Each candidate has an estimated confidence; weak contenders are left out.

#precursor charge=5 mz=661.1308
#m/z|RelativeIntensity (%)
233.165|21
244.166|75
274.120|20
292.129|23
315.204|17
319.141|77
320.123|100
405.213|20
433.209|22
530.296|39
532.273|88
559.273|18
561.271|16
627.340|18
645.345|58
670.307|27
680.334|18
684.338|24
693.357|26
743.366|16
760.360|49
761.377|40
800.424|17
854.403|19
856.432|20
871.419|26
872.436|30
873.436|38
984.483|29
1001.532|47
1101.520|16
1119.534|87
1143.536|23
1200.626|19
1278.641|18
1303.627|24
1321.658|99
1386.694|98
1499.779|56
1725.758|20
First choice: N[Deamidated]GFIQSLKDDPSQSANVLGEAQKLN[Deamidated]DSQAPK
How sure: high
Molecular formula: C140H225N39O53
Share of listed intensity explained: 54%
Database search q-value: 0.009
Protein: Immunoglobulin G-binding protein A (spa, P38507)
Residues: 62-92
Measured neutral mass: 3300.618 Da
Order taken from the database: N1-F3, S6-L7, K8-D10, P11-S12, Q13-V17, G19-E20, A21-Q22, N25-D26, S27-Q28, P30-K31
Peaks accounted for: 244.166 is y2 | 292.129 is a3 | 315.204 is y3 | 320.123 is b3 | 405.213 is a4 | 433.209 is b4 | 530.296 is y5 | 561.271 is b5 | 743.366 is b7-H2O | 760.360 is y7 | 761.377 is b7 | 873.436 is y8 | 1001.532 is y9 | 1101.520 is b10-H2O | 1119.534 is b10 | 1200.626 is y11 | 1303.627 is b12 | 1386.694 is y13 | 1499.779 is y14

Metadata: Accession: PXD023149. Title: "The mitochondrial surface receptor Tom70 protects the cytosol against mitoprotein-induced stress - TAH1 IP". Taxonomy: Saccharomyces cerevisiae. Conditions of this sample: material: cell lysate; extract: GFP-Trap immunoprecipitate. Digestion: trypsin. Data acquired on Q Exactive HF. Processing: isotope clusters collapsed and converted to charge 1; other peaks left as measured.